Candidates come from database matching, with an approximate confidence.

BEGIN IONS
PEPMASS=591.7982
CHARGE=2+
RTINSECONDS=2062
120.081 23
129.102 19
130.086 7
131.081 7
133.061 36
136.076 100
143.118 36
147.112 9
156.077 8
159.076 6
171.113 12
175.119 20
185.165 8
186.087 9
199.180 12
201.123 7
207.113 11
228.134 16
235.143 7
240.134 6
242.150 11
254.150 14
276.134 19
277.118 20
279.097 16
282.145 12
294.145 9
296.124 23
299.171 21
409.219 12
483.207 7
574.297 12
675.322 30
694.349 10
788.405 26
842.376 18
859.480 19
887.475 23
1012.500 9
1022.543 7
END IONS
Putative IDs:
1. GLGLSNTMYAR, 0.60
2. something else, 0.40
Measured neutral mass: 1181.582 Da
Peak annotations: 136.08 Y immonium | 143.12 a2 | 171.11 b2 | 175.12 y1 | 228.13 b3 | 409.22 y3 | 842.38 y7

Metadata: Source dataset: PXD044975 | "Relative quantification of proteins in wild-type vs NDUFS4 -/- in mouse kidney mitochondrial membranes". The sample derives from Mus musculus. Protease for the digest: trypsin. Instrument and fragmentation method: Q Exactive HF, HCD.